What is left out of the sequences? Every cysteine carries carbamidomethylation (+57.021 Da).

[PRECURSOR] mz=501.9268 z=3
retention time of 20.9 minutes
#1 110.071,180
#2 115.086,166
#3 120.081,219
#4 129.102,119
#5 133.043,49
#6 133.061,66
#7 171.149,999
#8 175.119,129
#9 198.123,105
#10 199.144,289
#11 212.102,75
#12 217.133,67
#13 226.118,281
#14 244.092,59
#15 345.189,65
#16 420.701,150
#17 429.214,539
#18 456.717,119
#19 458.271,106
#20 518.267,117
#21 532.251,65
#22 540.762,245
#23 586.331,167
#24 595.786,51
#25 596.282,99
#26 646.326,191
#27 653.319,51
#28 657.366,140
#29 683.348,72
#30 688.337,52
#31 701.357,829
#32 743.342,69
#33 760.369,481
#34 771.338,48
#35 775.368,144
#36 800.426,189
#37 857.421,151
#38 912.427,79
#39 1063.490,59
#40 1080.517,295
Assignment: VVPQPAHSSRPSQN
Confidence: fairly high, 90%
Chemical formula: C63H102N22O21 | Calculated mass: 1502.7590 Da | Mass error: -0.3 ppm | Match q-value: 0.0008 | Measured neutral mass: 1502.759 Da
Fragment ions: 133.061 (y1+), 688.337 (y6+), 775.368 (y7+), 912.427 (y8+), 456.717 (y8++), 1080.517 (y10+), 540.762 (y10++), 653.319 (y12++), 199.144 (b2+), 244.092 (y2-NH3+), 1063.490 (y10-NH3+), 532.251 (y10-NH3++), 595.786 (y11-H2O++), 596.282 (y11-NH3++), 171.149 (a2+), 110.071 (imm(H))

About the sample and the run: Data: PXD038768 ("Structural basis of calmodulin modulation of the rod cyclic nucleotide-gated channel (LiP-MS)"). Derived from Bos taurus. Conditions of this sample: material: rod outer segment membranes. Protein digestion was performed with trypsin. Acquisition details: instrument Orbitrap Exploris 480, fragmentation HCD.